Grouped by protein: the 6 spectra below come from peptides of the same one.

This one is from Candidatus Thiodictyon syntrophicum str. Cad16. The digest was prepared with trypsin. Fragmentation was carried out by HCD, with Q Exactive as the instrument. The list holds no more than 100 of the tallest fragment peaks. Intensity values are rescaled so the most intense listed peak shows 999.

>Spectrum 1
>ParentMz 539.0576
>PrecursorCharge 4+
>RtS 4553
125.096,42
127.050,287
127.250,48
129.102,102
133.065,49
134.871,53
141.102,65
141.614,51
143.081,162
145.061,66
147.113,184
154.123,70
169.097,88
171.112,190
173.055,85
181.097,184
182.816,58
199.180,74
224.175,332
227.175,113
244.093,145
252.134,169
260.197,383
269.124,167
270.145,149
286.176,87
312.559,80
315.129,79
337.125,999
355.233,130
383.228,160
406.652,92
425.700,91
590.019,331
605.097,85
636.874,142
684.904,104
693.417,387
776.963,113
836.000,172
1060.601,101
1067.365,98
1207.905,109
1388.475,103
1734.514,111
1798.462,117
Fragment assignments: 129.102 [y(1)-H2O], 145.061 [a(2)], 147.113 [y(1)], 173.055 [b(2)], 244.093 [b(3)], 252.134 [int APT-H2O], 260.197 [y(2)], 270.145 [int APT], 286.176 [int TAI], 315.129 [b(4)], 383.228 [int PTAI], 590.019 [y(16)+++], 636.874 [y(11)++], 684.904 [y(12)-NH3++], 693.417 [y(12)++], 776.963 [y(14)-NH3++], 836.000 [y(15)++]
Peptide call: GDAAAPTAILLVNHGLHLELK (99%)

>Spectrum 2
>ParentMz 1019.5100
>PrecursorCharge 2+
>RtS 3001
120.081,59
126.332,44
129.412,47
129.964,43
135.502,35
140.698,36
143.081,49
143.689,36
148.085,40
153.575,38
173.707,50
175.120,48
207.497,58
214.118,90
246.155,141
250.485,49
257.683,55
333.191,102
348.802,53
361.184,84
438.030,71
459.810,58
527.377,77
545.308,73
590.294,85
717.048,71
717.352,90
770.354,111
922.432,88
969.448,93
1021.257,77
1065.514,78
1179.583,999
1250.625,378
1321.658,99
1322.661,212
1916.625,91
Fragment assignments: 120.081 [imm(F)], 143.081 [b(2)], 175.120 [y(1)], 214.118 [b(3)], 246.155 [y(2)], 333.191 [a(4)], 361.184 [b(4)], 590.294 [y(11)++], 717.352 [b(7)], 770.354 [y(7)], 969.448 [y(9)], 1065.514 [y(10)-NH3], 1179.583 [y(11)], 1250.625 [y(12)], 1321.658 [y(13)]
Peptide call: AAAFLDQAAPLAQGSHQDAR (99%)

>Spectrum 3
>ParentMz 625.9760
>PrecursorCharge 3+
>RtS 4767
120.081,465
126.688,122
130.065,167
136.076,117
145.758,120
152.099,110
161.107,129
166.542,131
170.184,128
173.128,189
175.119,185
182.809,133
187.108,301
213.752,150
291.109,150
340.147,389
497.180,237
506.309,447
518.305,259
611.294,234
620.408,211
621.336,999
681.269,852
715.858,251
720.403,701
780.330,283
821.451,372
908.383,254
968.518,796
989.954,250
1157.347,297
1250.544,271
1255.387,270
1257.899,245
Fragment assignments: 120.081 [imm(F)], 175.119 [y(1)], 506.309 [y(4)], 621.336 [y(5)], 681.269 [b(6)], 720.403 [y(6)], 780.330 [b(7)], 821.451 [y(7)], 908.383 [b(8)], 968.518 [y(8)]
Peptide call: MHGPEEVQFTVDLFAR (99%)

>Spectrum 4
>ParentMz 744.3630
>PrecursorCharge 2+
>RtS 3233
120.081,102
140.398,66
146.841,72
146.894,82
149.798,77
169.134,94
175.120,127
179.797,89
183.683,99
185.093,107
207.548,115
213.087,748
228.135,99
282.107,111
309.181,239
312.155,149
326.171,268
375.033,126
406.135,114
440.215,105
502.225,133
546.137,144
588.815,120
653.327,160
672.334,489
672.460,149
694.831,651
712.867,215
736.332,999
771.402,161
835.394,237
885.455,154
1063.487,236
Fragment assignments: 169.134 [a(2)], 175.120 [y(1)], 312.155 [b(3)], 326.171 [int PDL], 440.215 [int PDLN], 502.225 [y(4)-CH4SO], 653.327 [b(6)], 672.334 [y(6)-CH4SO], 694.831 [y(12)++], 736.332 [y(6)], 771.402 [y(7)-CH4SO], 835.394 [y(7)], 1063.487 [y(9)]
Peptide call: VPDLNNVGLM(+15.99)EDR (99%)

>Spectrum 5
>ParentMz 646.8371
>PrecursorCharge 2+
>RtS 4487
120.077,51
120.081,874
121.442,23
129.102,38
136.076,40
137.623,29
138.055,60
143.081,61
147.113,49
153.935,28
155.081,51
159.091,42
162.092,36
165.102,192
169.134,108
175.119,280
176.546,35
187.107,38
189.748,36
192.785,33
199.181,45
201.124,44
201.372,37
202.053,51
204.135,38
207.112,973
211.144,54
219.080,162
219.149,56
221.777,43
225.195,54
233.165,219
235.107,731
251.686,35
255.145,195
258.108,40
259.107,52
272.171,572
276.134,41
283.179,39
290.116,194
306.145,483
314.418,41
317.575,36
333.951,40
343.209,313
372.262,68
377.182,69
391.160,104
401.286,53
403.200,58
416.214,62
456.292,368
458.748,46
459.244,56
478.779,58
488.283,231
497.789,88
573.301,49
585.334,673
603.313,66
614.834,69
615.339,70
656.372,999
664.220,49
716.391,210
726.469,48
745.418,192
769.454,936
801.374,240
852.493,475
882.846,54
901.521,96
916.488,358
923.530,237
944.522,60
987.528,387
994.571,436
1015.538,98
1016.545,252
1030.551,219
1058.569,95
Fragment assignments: 120.081 [imm(F)], 143.081 [int AA], 175.119 [y(1)], 207.112 [a(2)], 219.080 [int AM(+15.99)], 235.107 [b(2)], 255.145 [y(2)-NH3], 272.171 [y(2)], 290.116 [int AAM(+15.99)], 306.145 [b(3)], 343.209 [y(3)], 377.182 [b(4)], 403.200 [int AAM(+15.99)L], 456.292 [y(4)], 458.748 [y(8)++], 573.301 [b(6)-CH4SO], 585.334 [y(5)], 603.313 [y(11)++], 614.834 [precursor-CH4SO++], 615.339 [precursor-CH4SO++ iso1], 656.372 [y(6)], 769.454 [y(7)], 852.493 [y(8)-CH4SO], 916.488 [y(8)], 923.530 [y(9)-CH4SO], 987.528 [y(9)], 994.571 [y(10)-CH4SO], 1058.569 [y(10)]
Peptide call: SFAAM(+15.99)LAELAPR (99%)

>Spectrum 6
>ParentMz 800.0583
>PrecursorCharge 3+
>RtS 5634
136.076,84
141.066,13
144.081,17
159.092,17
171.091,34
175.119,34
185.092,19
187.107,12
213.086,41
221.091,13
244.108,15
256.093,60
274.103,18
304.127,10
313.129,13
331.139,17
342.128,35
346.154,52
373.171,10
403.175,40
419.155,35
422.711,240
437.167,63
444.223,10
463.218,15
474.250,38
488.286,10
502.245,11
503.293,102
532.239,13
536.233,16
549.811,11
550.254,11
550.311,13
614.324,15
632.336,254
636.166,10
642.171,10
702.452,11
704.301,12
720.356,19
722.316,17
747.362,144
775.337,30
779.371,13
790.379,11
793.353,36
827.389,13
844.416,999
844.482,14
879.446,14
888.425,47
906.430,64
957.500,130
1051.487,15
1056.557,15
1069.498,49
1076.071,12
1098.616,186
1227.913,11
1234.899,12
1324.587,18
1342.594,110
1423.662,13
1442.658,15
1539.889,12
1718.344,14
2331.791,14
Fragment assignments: 136.076 [imm(Y)], 159.092 [imm(W)], 175.119 [y(1)], 185.092 [int PD-CO], 213.086 [int PD], 221.091 [int YG], 244.108 [b(2)], 256.093 [int GTD-H2O], 274.103 [int GTD], 313.129 [b(3)-H2O], 331.139 [b(3)], 342.128 [int PDE], 373.171 [int GTDV], 422.711 [y(8)++], 437.167 [int YGTD], 444.223 [b(4)], 463.218 [int LYDA], 503.293 [y(5)], 614.324 [y(6)-H2O], 632.336 [y(6)], 704.301 [b(6)-H2O], 722.316 [b(6)], 747.362 [y(7)], 775.337 [b(7)-H2O], 793.353 [b(7)], 827.389 [y(8)-NH3], 844.416 [y(8)], 888.425 [b(8)-H2O], 906.430 [b(8)], 957.500 [y(9)], 1051.487 [b(9)-H2O], 1069.498 [b(9)], 1324.587 [b(12)-H2O], 1342.594 [b(12)], 1423.662 [b(13)-H2O]
Peptide call: WGSLYDALYGTDVIPDEGSLAR (98%)

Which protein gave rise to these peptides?
Malate synthase G (glcB, A0A2K8U9G9).

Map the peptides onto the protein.
SFAAMLAELAPR (38-49), WGSLYDALYGTDVIPDEGSLAR (135-156), AAAFLDQAAPLAQGSHQDAR (172-191), GDAAAPTAILLVNHGLHLELK (223-243), MHGPEEVQFTVDLFAR (398-413), VPDLNNVGLMEDR (621-633).

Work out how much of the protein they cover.
The sequence coverage is 104 of 723 residues, equal to 14%.